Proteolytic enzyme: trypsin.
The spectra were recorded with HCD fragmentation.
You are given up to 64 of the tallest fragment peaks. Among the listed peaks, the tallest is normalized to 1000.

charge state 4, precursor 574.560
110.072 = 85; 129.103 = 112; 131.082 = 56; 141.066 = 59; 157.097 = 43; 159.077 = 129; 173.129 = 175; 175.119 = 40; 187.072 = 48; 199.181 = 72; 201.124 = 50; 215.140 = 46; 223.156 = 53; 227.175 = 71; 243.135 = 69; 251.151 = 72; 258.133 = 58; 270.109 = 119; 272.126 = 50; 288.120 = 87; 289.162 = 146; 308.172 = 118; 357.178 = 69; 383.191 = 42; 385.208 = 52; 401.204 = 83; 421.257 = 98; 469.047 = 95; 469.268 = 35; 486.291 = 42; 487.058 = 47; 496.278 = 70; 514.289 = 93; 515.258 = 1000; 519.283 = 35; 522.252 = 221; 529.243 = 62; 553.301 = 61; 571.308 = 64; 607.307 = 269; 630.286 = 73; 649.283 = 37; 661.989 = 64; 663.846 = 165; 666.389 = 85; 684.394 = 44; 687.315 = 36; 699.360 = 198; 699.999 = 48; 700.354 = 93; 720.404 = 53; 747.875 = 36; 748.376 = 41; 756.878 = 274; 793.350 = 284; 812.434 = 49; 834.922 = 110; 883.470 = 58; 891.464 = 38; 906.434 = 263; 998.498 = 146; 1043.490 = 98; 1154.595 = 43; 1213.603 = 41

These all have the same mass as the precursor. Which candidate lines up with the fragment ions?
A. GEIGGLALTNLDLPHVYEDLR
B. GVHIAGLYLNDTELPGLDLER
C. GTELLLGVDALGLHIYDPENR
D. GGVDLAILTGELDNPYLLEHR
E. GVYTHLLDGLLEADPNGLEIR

Answer C: GTELLLGVDALGLHIYDPENR. b and y ions matched in the spectrum: 5 for A, 2 for B, 21 for C, 1 for D and 2 for E.

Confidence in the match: fairly confident
Annotation: [(110.072, "immonium H"), (129.103, "internal GV-CO"), (131.082, "a2"), (141.066, "b2-H2O"), (157.097, "internal GV"), (159.077, "b2"), (175.119, "y1"), (187.072, "internal DA"), (199.181, "internal LL-CO"), (215.140, "internal EL-CO"), (223.156, "internal LH-CO"), (227.175, "internal LL"), (243.135, "internal EL"), (251.151, "internal LH"), (258.133, "y4++"), (270.109, "b3-H2O"), (272.126, "internal GVD"), (288.120, "b3"), (289.162, "y2"), (308.172, "internal GLH"), (357.178, "internal DALG"), (383.191, "b4-H2O"), (385.208, "internal LGVD"), (401.204, "b4"), (421.257, "internal LGLH"), (486.291, "a5"), (496.278, "b5-H2O"), (514.289, "b5"), (515.258, "y4"), (522.252, "y8++"), (529.243, "internal HIYD"), (607.307, "y10++"), (630.286, "y5"), (663.846, "y11++"), (666.389, "b7-H2O"), (684.394, "b7"), (699.360, "y12++"), (747.875, "y13-H2O++"), (748.376, "y13-H2O++ M+1"), (756.878, "y13++"), (793.350, "y6"), (834.922, "y15++"), (891.464, "y16++"), (906.434, "y7"), (1043.490, "y8"), (1213.603, "y10")]